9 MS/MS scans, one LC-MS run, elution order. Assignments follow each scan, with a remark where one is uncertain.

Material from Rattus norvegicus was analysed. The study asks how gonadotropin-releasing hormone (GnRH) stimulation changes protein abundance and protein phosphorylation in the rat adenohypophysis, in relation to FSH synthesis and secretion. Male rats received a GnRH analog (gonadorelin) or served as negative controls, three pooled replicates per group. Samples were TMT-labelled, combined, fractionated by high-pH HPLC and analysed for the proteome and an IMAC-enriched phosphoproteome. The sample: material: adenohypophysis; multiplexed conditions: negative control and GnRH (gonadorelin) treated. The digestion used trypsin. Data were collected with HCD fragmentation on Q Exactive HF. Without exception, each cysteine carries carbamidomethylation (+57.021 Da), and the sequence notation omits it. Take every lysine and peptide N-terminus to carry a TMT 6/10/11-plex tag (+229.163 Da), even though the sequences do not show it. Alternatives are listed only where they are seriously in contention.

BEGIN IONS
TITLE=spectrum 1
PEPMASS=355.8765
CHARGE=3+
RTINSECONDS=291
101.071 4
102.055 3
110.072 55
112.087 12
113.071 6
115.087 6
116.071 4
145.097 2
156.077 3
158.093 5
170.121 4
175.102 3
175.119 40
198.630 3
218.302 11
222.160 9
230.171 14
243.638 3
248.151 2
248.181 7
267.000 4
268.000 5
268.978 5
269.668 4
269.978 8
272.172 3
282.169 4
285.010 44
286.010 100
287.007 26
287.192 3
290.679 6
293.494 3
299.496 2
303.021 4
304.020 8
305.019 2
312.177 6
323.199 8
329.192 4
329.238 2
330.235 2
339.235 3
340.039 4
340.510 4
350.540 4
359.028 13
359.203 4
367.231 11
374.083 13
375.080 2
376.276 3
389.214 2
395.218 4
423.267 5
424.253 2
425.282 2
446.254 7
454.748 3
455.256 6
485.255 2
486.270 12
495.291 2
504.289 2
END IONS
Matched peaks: 110.07 immonium H; 112.09 immonium R-NH3; 158.09 y1-NH3; 175.12 y1; 230.17 cleaved tag; 243.64 y4^2; 282.17 b3-NH3^2; 287.19 b1; 290.68 b3^2; 389.21 y3; 424.25 b2; 446.25 b6^2; 486.27 y4
Call: GHRPVDR
Reliability: 95%
Matched intensity: 29%

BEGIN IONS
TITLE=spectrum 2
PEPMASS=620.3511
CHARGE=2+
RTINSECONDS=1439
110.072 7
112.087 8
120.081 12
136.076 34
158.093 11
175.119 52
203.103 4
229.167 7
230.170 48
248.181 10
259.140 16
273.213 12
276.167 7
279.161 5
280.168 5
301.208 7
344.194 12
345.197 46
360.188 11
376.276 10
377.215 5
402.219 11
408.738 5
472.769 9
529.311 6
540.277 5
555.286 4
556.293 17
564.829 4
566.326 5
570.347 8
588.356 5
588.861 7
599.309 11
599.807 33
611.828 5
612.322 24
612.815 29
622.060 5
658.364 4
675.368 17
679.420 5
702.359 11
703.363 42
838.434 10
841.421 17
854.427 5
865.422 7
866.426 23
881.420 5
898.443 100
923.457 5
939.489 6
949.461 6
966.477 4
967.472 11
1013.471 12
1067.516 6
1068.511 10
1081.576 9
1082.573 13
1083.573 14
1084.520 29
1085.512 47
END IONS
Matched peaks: 120.08 immonium F; 230.17 cleaved tag; 273.21 a1; 301.21 b1; 376.28 y1; 611.83 precursor-NH3^2; 939.49 y6
Call: AFCAANK
Reliability: 40%

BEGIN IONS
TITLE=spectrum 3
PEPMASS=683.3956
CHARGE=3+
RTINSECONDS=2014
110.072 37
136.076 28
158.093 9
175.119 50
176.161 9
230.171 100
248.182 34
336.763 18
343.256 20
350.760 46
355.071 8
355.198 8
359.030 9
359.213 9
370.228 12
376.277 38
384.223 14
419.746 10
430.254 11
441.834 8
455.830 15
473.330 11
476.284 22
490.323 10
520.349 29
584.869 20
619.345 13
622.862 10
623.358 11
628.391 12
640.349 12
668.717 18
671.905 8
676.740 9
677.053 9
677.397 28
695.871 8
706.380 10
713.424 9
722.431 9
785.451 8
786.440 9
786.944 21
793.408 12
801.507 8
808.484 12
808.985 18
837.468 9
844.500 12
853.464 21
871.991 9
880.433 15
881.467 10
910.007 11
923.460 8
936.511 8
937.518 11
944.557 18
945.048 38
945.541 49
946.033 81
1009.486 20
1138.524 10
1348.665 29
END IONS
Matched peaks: 158.09 y1-NH3; 175.12 y1; 230.17 cleaved tag; 343.26 b1; 350.76 b2^2; 455.83 b4^2; 476.28 y4; 520.35 b5^2; 584.87 b6^2; 628.39 b7^2; 671.91 b8^2; 677.40 precursor-H2O^3; 706.38 y6; 713.42 b9-H2O^2; 722.43 b9^2; 786.94 b10^2; 793.41 y7; 837.47 b11^2; 853.46 y13^2; 871.99 b12-H2O^2; 880.43 y8; 937.52 b13^2; 1009.49 y9; 1138.52 y10; 1348.67 y12
Call: LKPLEESSTETSLR
Reliability: 99%
Matched intensity: 45%

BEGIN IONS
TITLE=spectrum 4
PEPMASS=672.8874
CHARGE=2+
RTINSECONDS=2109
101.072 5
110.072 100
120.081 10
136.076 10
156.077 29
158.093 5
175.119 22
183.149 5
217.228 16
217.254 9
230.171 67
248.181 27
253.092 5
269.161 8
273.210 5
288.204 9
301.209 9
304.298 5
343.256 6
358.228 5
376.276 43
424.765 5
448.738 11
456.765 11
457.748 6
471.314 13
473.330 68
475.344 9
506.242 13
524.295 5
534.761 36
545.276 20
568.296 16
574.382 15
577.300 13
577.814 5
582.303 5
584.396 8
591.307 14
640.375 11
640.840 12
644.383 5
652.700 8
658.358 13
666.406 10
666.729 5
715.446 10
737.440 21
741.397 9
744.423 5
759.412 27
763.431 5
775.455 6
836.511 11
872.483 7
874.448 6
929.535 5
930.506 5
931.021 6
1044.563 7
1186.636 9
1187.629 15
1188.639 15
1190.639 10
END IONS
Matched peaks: 101.07 immonium Q; 158.09 y1-NH3; 175.12 y1; 230.17 cleaved tag; 273.21 a1; 301.21 b1; 358.23 b2; 471.31 b3; 584.40 b4; 744.42 b5; 872.48 b6; 874.45 y7; 1044.56 y9
Call: AGIICQLNAR
Reliability: 90%
Matched intensity: 18%

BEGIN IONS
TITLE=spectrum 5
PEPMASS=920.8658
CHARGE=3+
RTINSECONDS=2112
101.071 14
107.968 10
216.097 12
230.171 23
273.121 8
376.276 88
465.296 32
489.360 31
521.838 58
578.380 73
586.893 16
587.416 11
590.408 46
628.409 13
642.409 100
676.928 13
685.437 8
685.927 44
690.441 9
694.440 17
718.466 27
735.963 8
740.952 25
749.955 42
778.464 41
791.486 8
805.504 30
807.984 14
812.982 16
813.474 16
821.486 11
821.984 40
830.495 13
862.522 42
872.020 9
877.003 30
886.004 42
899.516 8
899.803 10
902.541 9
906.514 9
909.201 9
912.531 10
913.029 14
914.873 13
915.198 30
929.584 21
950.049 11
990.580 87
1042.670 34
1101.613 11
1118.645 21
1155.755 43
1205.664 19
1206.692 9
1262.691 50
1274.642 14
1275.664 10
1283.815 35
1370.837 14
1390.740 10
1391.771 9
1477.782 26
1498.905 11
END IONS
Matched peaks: 101.07 immonium Q; 216.10 int. QS; 230.17 cleaved tag; 273.12 int. SQG; 376.28 y1; 465.30 b5^2; 489.36 y2; 521.84 b6^2; 578.38 b7^2; 590.41 y3; 642.41 b8^2; 676.93 b9-H2O^2; 685.93 b9^2; 718.47 y4; 740.95 b10-H2O^2; 749.96 b10^2; 778.46 b11^2; 805.50 y5; 812.98 b12-H2O^2; 813.47 b12-NH3^2; 821.98 b12^2; 862.52 y6; 877.00 b13-H2O^2; 886.00 b13^2; 912.53 b14-H2O^2; 913.03 b14-H2O^2 iso1; 914.87 precursor-H2O^3; 915.20 precursor-NH3^3; 929.58 b5; 950.05 b15^2; 990.58 y8; 1042.67 b6; 1101.61 y9-NH3; 1118.65 y9; 1155.76 b7; 1205.66 y10; 1262.69 y11; 1283.82 b8; 1370.84 b9; 1390.74 y12; 1477.78 y13; 1498.91 b10
Call: KAAAELLQSQGSQAGGSQTLK
Reliability: 99%
Matched intensity: 85%

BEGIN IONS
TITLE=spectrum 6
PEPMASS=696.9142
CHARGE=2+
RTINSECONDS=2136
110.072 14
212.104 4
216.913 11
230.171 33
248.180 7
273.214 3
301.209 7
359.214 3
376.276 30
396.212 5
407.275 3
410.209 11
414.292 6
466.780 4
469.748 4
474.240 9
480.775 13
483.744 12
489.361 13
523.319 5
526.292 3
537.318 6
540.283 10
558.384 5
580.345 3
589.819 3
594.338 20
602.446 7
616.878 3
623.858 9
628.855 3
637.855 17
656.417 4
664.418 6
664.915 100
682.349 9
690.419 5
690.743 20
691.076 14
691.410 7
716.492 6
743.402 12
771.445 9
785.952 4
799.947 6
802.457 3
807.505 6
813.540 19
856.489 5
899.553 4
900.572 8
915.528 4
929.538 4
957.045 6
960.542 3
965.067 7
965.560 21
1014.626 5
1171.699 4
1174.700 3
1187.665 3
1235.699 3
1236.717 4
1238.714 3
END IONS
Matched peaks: 230.17 cleaved tag; 273.21 a1; 301.21 b1; 376.28 y1; 414.29 b2; 558.38 y3-CH4SO; 656.42 b4; 664.92 precursor-CH4SO^2; 771.45 b5; 802.46 y5-CH4SO
Call: AILEDM[+15.9949]VK
Reliability: 90%
Matched intensity: 33%
Apparently also in the isolation window: EDKEINSPNLLK (3+, m/z 696.42): 474.24 b2; 489.36 y2; 602.45 y3; 716.49 y4; 813.54 y5; 900.57 y6; 960.54 b4; 1187.67 b6

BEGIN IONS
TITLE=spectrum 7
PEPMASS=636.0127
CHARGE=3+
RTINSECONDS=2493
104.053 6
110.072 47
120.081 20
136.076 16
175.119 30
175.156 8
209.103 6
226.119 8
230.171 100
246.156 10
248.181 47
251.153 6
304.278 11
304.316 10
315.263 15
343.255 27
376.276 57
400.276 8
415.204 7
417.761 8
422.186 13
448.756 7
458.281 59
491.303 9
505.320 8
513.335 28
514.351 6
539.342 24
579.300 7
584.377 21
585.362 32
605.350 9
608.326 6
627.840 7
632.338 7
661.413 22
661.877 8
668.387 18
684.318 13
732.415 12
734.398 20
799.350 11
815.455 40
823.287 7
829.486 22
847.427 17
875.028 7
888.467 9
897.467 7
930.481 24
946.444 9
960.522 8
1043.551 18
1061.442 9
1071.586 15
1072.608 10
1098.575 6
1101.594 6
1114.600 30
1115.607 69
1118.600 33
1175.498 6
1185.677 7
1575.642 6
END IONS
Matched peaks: 104.05 immonium M; 230.17 cleaved tag; 246.16 y2^2; 376.28 y1; 491.30 y2; 632.34 b3; 661.41 y4; 829.49 y6; 847.43 b5; 960.52 y7
Call: ELCQSVMPAGIDK
Reliability: 90%
Matched intensity: 22%

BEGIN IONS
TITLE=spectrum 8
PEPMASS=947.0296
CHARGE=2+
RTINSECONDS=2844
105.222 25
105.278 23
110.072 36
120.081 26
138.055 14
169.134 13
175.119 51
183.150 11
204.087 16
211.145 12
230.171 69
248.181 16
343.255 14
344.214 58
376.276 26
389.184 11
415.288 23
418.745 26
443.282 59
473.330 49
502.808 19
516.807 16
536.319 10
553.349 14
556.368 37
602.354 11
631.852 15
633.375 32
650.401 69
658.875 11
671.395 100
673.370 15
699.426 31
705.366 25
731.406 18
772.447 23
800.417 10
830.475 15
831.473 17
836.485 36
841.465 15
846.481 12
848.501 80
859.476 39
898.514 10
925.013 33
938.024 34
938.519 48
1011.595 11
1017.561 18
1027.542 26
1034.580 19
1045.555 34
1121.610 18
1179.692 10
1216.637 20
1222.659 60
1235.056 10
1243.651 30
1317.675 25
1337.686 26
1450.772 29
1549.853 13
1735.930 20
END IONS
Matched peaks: 175.12 y1; 230.17 cleaved tag; 344.21 b1; 415.29 a2; 443.28 b2; 536.32 y5-NH3; 553.35 y5; 556.37 b3; 633.38 y6-NH3; 650.40 y6; 671.40 b4; 772.45 b5; 831.47 y8-NH3; 841.47 b6-H2O; 848.50 y8; 859.48 b6; 938.02 precursor-H2O^2; 938.52 precursor-NH3^2; 1017.56 y9-NH3; 1027.54 b7-H2O; 1034.58 y9; 1045.56 b7; 1121.61 y10; 1222.66 y11; 1243.65 b9; 1337.69 y12; 1450.77 y13; 1549.85 y14
Call: NVLDTSWPTPPPALR
Reliability: 99%
Matched intensity: 60%

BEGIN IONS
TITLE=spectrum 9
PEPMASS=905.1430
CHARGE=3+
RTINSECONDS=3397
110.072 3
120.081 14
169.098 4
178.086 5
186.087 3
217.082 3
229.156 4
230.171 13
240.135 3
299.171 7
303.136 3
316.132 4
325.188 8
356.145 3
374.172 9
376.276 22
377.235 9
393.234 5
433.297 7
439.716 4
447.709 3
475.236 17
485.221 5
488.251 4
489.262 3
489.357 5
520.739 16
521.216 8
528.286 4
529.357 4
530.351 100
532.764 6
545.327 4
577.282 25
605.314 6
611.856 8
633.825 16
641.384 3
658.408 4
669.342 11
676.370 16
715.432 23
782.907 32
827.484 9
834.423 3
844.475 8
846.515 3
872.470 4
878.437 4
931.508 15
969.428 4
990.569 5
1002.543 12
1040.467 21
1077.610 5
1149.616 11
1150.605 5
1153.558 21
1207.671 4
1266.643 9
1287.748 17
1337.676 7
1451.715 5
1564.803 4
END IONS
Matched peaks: 120.08 immonium F; 186.09 int. AN; 217.08 int. SE; 230.17 cleaved tag; 299.17 int. LAN; 376.28 y1; 393.23 b1; 433.30 y2; 530.35 y3; 605.31 b3; 641.38 y4-NH3; 658.41 y4; 715.43 y5; 844.48 y6; 931.51 y7; 969.43 b6; 1002.54 y8; 1040.47 b7; 1149.62 y9; 1153.56 b8; 1266.64 b9; 1337.68 b10; 1451.72 b11; 1564.80 b12
Call: YPDFGCALLANLFASEGQPGK
Reliability: 99%
Matched intensity: 52%